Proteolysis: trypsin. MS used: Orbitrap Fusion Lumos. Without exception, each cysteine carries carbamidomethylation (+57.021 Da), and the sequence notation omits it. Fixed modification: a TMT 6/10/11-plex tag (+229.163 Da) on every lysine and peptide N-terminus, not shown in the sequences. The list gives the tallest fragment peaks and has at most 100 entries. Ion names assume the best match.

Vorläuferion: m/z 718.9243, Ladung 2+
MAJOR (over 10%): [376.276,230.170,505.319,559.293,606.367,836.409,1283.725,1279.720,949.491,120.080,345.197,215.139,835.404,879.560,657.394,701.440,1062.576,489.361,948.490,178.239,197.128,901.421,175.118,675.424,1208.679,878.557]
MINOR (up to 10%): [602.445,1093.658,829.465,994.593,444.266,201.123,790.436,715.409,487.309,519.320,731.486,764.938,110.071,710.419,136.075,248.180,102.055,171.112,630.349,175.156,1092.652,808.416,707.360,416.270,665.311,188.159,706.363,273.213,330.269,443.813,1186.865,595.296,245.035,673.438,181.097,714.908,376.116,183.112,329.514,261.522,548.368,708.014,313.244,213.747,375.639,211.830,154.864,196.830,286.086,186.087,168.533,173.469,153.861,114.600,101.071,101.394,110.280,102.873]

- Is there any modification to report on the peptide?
  None to report.

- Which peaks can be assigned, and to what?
  376.276 (y1+), 489.361 (y2+), 602.445 (y3+), 731.486 (y4+), 878.557 (y5+), 1092.652 (y7+), 345.197 (b1+), 444.266 (b2+), 559.293 (b3+), 706.363 (b4+), 835.404 (b5+), 948.490 (b6+), 416.270 (a2+), 102.055 (immonium E), 120.080 (immonium F), 230.170 (tag ion)

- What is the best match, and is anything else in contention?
  DVDFELIK
Estimated confidence: 99%
Other contenders: n/a